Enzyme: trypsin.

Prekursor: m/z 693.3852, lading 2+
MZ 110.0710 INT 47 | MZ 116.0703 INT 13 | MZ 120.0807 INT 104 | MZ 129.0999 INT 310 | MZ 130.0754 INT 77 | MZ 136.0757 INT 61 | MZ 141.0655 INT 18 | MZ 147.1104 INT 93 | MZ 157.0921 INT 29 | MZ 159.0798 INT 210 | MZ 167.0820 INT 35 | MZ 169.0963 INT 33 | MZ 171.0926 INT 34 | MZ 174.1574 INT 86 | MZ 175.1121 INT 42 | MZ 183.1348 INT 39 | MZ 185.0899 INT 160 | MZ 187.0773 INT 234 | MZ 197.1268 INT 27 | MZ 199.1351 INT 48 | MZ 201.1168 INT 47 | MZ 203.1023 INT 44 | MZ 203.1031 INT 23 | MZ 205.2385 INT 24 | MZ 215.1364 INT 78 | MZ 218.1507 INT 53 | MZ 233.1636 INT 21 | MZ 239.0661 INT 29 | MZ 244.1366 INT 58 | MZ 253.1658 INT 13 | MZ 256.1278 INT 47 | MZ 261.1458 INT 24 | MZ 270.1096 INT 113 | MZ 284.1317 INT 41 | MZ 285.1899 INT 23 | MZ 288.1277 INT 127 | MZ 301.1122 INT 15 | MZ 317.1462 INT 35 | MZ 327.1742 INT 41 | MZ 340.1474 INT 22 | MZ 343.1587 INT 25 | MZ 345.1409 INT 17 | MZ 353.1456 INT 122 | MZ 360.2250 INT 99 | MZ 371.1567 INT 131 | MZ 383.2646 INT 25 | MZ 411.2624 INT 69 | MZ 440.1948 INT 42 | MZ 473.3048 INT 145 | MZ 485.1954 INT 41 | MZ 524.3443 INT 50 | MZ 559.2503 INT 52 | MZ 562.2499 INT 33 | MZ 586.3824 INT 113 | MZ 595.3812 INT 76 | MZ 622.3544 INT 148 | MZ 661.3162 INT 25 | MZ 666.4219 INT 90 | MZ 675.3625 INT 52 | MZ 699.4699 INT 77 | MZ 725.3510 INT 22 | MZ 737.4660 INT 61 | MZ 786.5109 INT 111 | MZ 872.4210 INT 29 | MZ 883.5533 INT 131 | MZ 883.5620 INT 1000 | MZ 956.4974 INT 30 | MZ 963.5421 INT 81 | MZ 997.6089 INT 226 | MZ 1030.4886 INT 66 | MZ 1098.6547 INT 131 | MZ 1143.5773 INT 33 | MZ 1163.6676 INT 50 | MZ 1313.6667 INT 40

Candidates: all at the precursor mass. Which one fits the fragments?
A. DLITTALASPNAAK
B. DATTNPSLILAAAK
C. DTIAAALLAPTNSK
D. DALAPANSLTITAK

B; DATTNPSLILAAAK. Compare the matched b and y ions: 2 for A, 9 for B, 1 for C and 2 for D.

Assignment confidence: 99%
Ions assigned:
| m/z | ion |
|---|---|
| 147.1104 | y1 |
| 218.1507 | y2 |
| 270.1096 | b3-H2O |
| 317.1462 | int. TTN |
| 360.2250 | y4 |
| 371.1567 | b4-H2O |
| 411.2624 | int. PSLI |
| 473.3048 | y5 |
| 485.1954 | b5-H2O |
| 524.3443 | int. PSLIL |
| 595.3812 | int. PSLILA |
| 699.4699 | y7 |
| 786.5109 | y8 |
| 883.5620 | y9 |
| 997.6089 | y10 |
| 1098.6547 | y11 |